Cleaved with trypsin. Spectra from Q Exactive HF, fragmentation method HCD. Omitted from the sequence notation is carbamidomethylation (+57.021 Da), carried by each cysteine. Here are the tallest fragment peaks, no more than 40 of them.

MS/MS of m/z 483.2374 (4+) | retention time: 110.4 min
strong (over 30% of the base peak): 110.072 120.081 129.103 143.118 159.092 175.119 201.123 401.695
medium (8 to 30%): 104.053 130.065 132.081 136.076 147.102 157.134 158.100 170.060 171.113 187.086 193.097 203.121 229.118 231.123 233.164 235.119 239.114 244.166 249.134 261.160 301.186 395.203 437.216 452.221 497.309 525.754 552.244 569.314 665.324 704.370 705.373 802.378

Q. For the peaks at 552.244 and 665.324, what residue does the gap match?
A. Gap of 113.080 observed, consistent with residue mass 113.084 for leucine or isoleucine (L/I).

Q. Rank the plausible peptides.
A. KHELDAWFTHLDFDR
Confidence in the match: very strong, 99%
Other possibilities: none found

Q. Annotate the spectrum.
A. 175.119 = y1 +R, 437.216 = y3 +FD, 552.244 = y4 +D, 665.324 = y5 +L, 802.378 = y6 +H, 401.695 = y6^2+, 452.221 = y7^2+ +T, 525.754 = y8^2+ +F, 395.203 = b3 +KHE, 249.134 = b2-NH3, 201.123 = int. LD-CO, 229.118 = int. LD, 239.114 = int. TH, 110.072 = immonium H, 120.081 = immonium F, 159.092 = immonium W

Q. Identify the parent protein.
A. Uncharacterized protein (CHLRE_06g283100v5, A8J250), residues 80 to 94.